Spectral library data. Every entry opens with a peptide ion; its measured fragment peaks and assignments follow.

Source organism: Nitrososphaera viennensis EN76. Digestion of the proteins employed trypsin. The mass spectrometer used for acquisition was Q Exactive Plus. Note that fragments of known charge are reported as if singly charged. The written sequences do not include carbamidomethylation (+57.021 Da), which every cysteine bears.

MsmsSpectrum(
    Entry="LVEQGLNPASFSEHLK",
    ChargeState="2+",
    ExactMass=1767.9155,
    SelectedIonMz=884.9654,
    ms2=[
    (129.07, 1),
    (129.10, 3, "y1-H2O"),
    (147.11, 2, "y1"),
    (185.16, 10, "a2"),
    (187.14, 4),
    (213.16, 9, "b2"),
    (215.14, 2),
    (240.10, 2),
    (246.18, 2),
    (258.11, 3),
    (297.12, 2, "EQG-H2O internal"),
    (315.13, 2, "EQG internal"),
    (342.20, 2, "b3"),
    (382.21, 2, "GLNP internal"),
    (397.26, 3, "y3"),
    (404.25, 5),
    (410.21, 1),
    (503.32, 3),
    (508.27, 1, "y9^2"),
    (527.29, 3, "b5"),
    (613.33, 3, "y5"),
    (728.39, 2),
    (756.33, 1),
    (847.43, 4, "y7"),
    (862.54, 1),
    (875.54, 3),
    (876.04, 7),
    (918.47, 2, "y8"),
    (1015.52, 30, "y9"),
    (1129.56, 13, "y10"),
    (1242.67, 3),
    (1265.77, 2),
    (1299.67, 7, "y12"),
    (1364.85, 3),
    (1410.71, 2, "y13-NH3"),
    (1438.92, 3),
    (1556.79, 2, "y14"),
    (1768.09, 100)
]
)
Certainty: high